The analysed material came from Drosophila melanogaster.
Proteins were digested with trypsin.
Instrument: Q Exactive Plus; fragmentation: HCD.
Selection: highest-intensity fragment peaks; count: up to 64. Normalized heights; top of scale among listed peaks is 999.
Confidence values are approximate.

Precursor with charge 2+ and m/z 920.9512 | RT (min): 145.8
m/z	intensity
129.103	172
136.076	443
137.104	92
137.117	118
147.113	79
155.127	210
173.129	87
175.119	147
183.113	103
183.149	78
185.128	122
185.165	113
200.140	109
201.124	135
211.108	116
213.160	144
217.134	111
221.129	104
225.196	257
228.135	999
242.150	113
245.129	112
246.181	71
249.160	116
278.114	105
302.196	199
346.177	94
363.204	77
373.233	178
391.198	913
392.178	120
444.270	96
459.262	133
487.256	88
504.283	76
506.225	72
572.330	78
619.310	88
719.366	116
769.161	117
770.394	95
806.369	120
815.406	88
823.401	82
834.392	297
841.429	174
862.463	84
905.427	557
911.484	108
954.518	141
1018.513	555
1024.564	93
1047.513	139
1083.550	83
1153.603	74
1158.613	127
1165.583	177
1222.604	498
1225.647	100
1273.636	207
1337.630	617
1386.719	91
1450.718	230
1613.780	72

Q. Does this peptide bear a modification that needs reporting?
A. Yes. To report: oxidation on M11 and a heavy SILAC label on K16.

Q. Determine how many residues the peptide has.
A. A total of 16 residues.

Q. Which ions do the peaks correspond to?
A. 136.076 (imm(Y)), 137.117 (y(1)-H2O+), 155.127 (y(1)+), 185.128 (internal LA), 200.140 (a(2)+), 211.108 (b(2)-NH3+), 228.135 (b(2)+), 278.114 (internal NY), 302.196 (y(2)+), 363.204 (a(3)+), 373.233 (y(3)+), 391.198 (b(3)+), 444.270 (y(4)+), 487.256 (b(4)-NH3+), 504.283 (b(4)+), 506.225 (internal NYLD), 572.330 (y(5)+), 619.310 (b(5)+), 719.366 (y(6)+), 770.394 (y(7)-CH4SO+), 806.369 (b(7)-NH3+), 823.401 (b(7)+), 834.392 (y(7)+), 841.429 (y(8)-CH4SO+), 905.427 (y(8)+), 954.518 (y(9)-CH4SO+), 1018.513 (y(9)+), 1158.613 (y(11)-CH4SO+), 1165.583 (y(10)+), 1222.604 (y(11)+), 1273.636 (y(12)-CH4SO+), 1337.630 (y(12)+), 1386.719 (y(13)-CH4SO+), 1450.718 (y(13)+), 1613.780 (y(14)+)

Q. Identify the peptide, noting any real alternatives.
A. LNYLDGFLADM[Oxidation]QAAFK[Label:13C(6)15N(2)]
Confidence: fairly high, 90%

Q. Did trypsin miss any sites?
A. No missed cleavages.

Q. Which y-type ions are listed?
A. y1, y2, y3, y4, y5, y6, y7, y8, y9, y10, y11, y12, y13 and y14.

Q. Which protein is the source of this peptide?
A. Signal recognition particle receptor subunit alpha homolog (SrpRalpha, Q9U5L1), residues 77 to 92.

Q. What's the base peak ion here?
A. The peak at m/z 228.135 comes from b(2)+, that is, the first 2 residues (LN), charge 1+.